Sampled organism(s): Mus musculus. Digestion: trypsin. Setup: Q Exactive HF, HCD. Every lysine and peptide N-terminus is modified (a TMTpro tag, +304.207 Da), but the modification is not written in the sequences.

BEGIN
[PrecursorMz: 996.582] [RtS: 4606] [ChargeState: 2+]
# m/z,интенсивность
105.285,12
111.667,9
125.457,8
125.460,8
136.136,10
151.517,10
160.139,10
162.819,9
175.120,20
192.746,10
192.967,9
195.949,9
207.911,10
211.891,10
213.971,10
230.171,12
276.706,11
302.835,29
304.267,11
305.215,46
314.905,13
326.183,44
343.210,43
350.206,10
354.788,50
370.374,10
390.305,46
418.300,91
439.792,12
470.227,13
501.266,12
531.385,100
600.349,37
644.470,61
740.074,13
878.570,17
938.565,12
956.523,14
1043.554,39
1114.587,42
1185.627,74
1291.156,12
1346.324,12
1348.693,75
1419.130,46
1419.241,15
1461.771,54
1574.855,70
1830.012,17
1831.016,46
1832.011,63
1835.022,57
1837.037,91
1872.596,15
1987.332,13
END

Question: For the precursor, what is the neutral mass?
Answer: The m/z less the proton mass (1.00728), all multiplied by 2, is 1991.149 Da.

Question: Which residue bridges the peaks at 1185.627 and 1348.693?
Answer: It works out to 163.066, which fits tyrosine (Y) (residue mass 163.063).

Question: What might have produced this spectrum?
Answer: LLIYAASNLESGIPAR 99%

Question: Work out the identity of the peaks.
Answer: y1 = 175.12, whole tag = 305.22, y3-NH3 = 326.18, y3 = 343.21, a1 = 390.31, b1 = 418.30, b2 = 531.39, y6 = 600.35, b3 = 644.47, b5 = 878.57, y9 = 956.52, y10 = 1043.55, y11 = 1114.59, y12 = 1185.63, y13 = 1348.69, y14 = 1461.77, y15 = 1574.86

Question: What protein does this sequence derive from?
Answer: Ig kappa chain V-III region CBPC 101 (P01664), residues 50 to 65; the same sequence is also encoded elsewhere (other genes: 6).

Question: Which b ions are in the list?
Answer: b1, b2, b3 and b5.

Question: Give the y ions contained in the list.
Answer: y1, y3, y6, y9, y10, y11, y12, y13, y14 and y15.